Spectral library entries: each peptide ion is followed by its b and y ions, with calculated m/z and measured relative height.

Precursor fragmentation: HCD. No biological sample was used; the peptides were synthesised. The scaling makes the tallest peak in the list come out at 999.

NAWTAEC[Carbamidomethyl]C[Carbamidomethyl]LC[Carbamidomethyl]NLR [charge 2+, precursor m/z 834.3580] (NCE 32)
175.12	250	y1
186.09	380	b2
288.20	130	y2
372.17	699	b3
402.25	190	y3
418.20	10	y6++
473.21	140	b4
498.21	60	y7++
544.25	30	b5
562.28	370	y4
562.74	10	y8++
673.29	20	b6
675.36	190	y5
741.82	30	y11++
835.39	410	y6
995.42	639	y7
1106.44	80	b9
1124.46	619	y8
1195.50	849	y9
1296.55	999	y10
1482.63	130	y11

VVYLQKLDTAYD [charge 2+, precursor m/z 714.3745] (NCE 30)
134.04	90	y1
199.14	879	b2
297.11	999	y2
362.21	529	b3
368.15	40	y3
469.19	20	y4
475.29	150	b4
530.81	70	b9++
603.35	120	b5
697.30	30	y6
731.45	30	b6
825.40	260	y7
844.53	80	b7
953.46	250	y8
959.56	110	b8
1060.60	70	b9
1066.54	230	y9
1131.64	280	b10
1229.60	390	y10
1328.67	30	y11

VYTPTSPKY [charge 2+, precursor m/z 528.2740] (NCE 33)
182.08	150	y1
263.14	719	b2
310.18	130	y2
346.68	270	y6++
364.19	160	b3
397.21	130	y7++
407.23	689	y3
437.74	10	b8++
494.26	250	y4
595.31	180	y5
692.36	999	y6
793.41	829	y7
874.47	20	b8
956.47	140	y8

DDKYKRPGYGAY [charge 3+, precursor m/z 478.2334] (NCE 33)
182.08	999	y1
231.06	30	b2
253.12	70	y2
359.16	30	b3
392.19	10	y7++
403.71	10	b6++
522.22	30	b4
562.28	20	b9++
590.79	140	b10++
626.31	250	b11++

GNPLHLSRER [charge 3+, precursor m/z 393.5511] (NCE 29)
172.07	130	b2
175.12	110	y1
274.15	30	y4++
304.16	30	y2
330.69	80	y5++
399.22	669	y6++
455.76	410	y7++
504.29	999	y8++
547.29	40	y4
660.38	40	y5
797.44	20	y6